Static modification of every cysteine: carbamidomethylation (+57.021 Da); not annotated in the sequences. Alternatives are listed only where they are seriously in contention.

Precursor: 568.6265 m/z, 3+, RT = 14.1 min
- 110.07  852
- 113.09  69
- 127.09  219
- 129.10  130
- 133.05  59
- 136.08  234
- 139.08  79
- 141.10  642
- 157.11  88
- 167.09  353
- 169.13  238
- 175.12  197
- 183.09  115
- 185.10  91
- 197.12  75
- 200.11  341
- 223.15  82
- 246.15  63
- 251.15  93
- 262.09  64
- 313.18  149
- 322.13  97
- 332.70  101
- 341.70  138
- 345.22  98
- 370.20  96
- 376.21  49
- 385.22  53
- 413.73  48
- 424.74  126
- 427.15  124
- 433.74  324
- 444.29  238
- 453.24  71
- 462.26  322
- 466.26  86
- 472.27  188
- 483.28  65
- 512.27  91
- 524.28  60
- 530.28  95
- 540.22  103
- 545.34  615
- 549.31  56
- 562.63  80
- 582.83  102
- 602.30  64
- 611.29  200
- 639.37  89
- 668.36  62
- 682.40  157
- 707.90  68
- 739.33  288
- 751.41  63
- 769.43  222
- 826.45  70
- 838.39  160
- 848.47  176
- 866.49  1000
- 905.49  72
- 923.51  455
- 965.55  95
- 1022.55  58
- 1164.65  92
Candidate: unknown

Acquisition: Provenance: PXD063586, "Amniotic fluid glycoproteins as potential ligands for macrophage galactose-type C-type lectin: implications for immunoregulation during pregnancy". This sample is of Homo sapiens origin. Lectin (MGL, WFL, VVL) pull-down from amniotic fluid; TCEP reduction, MMTS alkylation, trypsin digestion; Evosep One with PepSep C18 column (44 or 88 min gradient); Orbitrap Exploris 480, positive mode, DDA top 40, HCD. Experimental condition: material: amniotic fluid. The digest was prepared with trypsin. Instrument used: Orbitrap Exploris 480.